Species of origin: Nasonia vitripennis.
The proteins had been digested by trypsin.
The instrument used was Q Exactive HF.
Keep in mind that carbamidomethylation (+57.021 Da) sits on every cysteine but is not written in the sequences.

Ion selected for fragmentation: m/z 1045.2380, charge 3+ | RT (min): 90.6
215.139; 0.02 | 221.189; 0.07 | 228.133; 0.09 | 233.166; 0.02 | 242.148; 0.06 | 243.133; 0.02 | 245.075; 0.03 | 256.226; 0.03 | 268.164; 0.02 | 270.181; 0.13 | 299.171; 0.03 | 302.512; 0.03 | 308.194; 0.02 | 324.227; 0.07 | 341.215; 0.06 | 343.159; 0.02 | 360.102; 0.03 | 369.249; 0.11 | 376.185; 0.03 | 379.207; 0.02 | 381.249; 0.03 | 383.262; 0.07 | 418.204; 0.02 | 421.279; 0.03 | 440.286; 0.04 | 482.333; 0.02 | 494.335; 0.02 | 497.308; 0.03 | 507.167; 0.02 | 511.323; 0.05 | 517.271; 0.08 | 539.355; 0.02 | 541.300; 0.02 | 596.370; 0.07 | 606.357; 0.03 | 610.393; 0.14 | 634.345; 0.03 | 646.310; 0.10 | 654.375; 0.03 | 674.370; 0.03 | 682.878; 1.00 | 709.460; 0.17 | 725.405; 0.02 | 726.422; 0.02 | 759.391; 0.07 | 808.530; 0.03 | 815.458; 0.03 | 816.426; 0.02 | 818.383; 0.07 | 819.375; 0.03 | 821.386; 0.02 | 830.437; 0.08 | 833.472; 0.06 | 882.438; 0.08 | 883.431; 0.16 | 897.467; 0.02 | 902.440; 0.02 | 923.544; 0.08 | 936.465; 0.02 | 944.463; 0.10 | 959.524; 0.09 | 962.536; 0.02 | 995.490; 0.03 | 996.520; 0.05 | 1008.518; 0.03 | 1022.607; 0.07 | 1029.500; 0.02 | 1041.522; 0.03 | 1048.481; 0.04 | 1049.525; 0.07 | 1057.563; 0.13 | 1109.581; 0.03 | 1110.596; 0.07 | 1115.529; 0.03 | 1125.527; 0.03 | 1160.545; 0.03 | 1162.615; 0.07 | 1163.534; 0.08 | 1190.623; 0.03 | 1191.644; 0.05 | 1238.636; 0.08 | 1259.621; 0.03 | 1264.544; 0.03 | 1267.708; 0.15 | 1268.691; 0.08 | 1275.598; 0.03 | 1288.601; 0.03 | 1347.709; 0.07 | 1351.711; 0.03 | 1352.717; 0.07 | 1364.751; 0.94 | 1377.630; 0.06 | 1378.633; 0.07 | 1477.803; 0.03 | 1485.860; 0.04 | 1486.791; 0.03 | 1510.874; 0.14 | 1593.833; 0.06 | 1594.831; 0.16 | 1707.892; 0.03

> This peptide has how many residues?
Peptide length = 29 residues.

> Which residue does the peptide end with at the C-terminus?
Residue: arginine (R).

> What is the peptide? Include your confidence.
VVAVIGAVVDVQFDDELPPILNALEVQDR (prob. 90%)

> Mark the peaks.
215.14: internal EL-CO | 228.13: internal VQ | 242.15: internal IGA | 243.13: internal EL | 245.08: internal DE | 270.18: b3 | 299.17: internal LNA | 308.19: internal LPP | 324.23: internal PIL | 341.22: internal ILN | 343.16: internal DVQ | 360.10: internal DDE | 369.25: b4 | 383.26: internal VAVI | 418.20: y3 | 421.28: internal LPPI | 482.33: b5 | 517.27: y4 | 539.36: b6 | 606.36: internal PPILNA | 610.39: b7 | 634.35: y11²⁺ | 646.31: y5 | 674.37: y12-NH3²⁺ | 682.88: y12²⁺ | 709.46: b8 | 759.39: y6 | 808.53: b9 | 830.44: y7 | 923.54: b10 | 944.46: y8 | 1022.61: b11 | 1057.56: y9 | 1267.71: y11 | 1347.71: y12-NH3 | 1364.75: y12